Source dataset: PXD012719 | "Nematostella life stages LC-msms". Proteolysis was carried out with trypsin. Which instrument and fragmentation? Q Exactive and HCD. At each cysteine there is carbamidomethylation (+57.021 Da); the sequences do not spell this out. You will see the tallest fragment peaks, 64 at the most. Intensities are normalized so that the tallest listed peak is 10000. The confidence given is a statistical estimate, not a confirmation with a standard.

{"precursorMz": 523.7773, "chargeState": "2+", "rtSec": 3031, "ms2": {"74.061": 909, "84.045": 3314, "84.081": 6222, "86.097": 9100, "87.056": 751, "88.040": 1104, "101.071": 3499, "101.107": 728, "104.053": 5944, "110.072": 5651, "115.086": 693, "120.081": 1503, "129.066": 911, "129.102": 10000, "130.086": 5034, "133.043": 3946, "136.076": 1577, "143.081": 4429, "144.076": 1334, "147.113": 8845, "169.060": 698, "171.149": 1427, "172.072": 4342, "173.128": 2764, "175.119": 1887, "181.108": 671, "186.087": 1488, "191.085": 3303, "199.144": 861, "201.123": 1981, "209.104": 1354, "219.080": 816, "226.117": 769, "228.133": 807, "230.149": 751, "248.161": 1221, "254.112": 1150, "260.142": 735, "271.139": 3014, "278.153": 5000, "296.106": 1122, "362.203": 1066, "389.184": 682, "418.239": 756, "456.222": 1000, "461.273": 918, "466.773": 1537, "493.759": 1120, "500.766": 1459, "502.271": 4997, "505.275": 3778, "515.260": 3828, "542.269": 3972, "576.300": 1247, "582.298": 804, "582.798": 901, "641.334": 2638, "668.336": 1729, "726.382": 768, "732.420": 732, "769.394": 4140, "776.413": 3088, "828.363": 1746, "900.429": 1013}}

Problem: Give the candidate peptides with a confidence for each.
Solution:
  NGVTVDVNTK, 99%

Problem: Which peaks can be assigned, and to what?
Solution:
mz,ion
74.061,immonium T
84.081,immonium K-17
87.056,a1
88.040,immonium D
101.107,immonium K
129.102,y1-18
130.086,y1-17
144.076,a2
147.113,y1
172.072,b2
230.149,y2-18
248.161,y2
254.112,b3-17
271.139,b3
362.203,y3
461.273,y4
515.260,parent-17^2+
576.300,y5
776.413,y7
900.429,b9